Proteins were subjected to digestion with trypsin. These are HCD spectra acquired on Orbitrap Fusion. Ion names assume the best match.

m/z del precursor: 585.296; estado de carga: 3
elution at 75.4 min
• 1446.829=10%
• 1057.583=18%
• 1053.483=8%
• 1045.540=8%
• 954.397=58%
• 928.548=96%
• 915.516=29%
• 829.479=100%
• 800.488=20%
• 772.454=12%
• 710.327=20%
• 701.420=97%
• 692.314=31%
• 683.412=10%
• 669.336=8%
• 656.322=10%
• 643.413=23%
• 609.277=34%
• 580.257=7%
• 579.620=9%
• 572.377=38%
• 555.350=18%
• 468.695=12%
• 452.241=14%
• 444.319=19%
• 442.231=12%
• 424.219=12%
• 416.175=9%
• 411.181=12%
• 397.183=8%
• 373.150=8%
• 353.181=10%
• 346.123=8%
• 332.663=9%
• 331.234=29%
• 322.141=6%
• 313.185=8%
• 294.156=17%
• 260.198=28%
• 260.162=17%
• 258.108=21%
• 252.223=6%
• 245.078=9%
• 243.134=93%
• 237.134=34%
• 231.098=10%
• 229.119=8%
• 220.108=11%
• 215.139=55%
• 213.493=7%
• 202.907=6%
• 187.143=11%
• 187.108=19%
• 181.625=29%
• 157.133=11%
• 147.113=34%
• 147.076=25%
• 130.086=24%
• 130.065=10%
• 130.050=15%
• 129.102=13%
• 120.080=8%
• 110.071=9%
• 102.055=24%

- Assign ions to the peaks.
  y1 +K (147.113) | y2 +I (260.198) | y3 +A (331.234) | y4 +I (444.319) | y5 +Q (572.377) | y6 +E (701.420) | y7 +V (800.488) | y8 +D (915.516) | b2 +VH (237.134) | b3 +G (294.156) | b5 +WE (609.277) | b6 +T (710.327) | b8 +ED (954.397) | y1-H2O (129.102) | y1-NH3 (130.086) | y5-NH3 (555.350) | y6-H2O (683.412) | b6-H2O (692.314) | b7-H2O 2+ (411.181) | b8-H2O 2+ (468.695) | parent-NH3 3+ (579.620) | int(VE) (229.119) | int(ET) (231.098) | int(ED) (245.078) | int(EQ) (258.108) | int(QIA) (313.185) | int(TED) (346.123) | int(GWE) (373.150) | int(EQIA) (442.231) | imm. E (102.055) | imm. H (110.071)

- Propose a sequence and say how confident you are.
  * VHGWETEDVEQIAIK [very strong, 99%]

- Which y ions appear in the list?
  y1, y2, y3, y4, y5, y6, y7 and y8.

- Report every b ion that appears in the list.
  b2, b3, b5, b6 and b8.

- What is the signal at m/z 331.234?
  That peak, m/z 331.234, is y3: the last 3 residues (AIK), charge 1+.